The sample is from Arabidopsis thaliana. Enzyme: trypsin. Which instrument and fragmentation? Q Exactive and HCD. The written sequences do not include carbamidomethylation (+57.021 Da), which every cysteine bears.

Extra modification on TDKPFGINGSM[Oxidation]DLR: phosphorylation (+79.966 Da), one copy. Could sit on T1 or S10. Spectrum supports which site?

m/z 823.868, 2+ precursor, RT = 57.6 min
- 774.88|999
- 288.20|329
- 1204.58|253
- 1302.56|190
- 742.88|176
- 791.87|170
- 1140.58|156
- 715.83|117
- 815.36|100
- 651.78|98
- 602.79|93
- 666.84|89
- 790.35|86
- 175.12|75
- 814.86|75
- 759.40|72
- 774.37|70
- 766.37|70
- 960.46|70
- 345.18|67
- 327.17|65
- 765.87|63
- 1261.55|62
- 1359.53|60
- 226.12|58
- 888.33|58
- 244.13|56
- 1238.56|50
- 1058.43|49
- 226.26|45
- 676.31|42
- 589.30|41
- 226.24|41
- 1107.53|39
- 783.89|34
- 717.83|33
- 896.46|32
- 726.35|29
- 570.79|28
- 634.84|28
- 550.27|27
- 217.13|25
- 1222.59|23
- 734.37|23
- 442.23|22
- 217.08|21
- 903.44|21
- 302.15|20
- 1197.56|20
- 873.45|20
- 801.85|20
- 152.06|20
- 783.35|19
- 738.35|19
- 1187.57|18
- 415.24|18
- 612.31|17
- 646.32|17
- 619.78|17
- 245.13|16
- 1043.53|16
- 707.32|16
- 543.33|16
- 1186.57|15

A modification at S10 accounts for y11++ at 651.78, y12++ at 715.83 and y11 at 1302.56, whereas one at T1 does not. The modification resides on S10; written in full, TDKPFGINGS[Phospho]M[Oxidation]DLR.

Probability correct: 99%
Fragment assignments: 774.88 parent-H3PO4++; 288.20 y2; 1204.58 y11-H3PO4; 1302.56 y11; 791.87 parent-CH4SO++; 715.83 y12++; 815.36 parent-NH3++; 651.78 y11++; 602.79 y11-H3PO4++; 666.84 y12-H3PO4++; 790.35 y7-H3PO4; 175.12 y1; 814.86 parent-H2O++; 759.40 b7; 960.46 y9-H3PO4; 345.18 b3; 327.17 b3-H2O; 1261.55 b12-H3PO4; 1359.53 b12; 888.33 y7; 244.13 DK internal; 1238.56 y11-CH4SO; 1058.43 y9; 676.31 y6-H3PO4; 589.30 b5; 1107.53 y10-H3PO4; 550.27 y4; 217.13 PF-CO internal; 442.23 b4; 217.08 b2; 903.44 y8-H3PO4; 302.15 PFG internal; 873.45 b8; 415.24 PFGI internal; 646.32 b6; 619.78 y11-CH4SO++; 245.13 PF internal; 707.32 y12-NH3++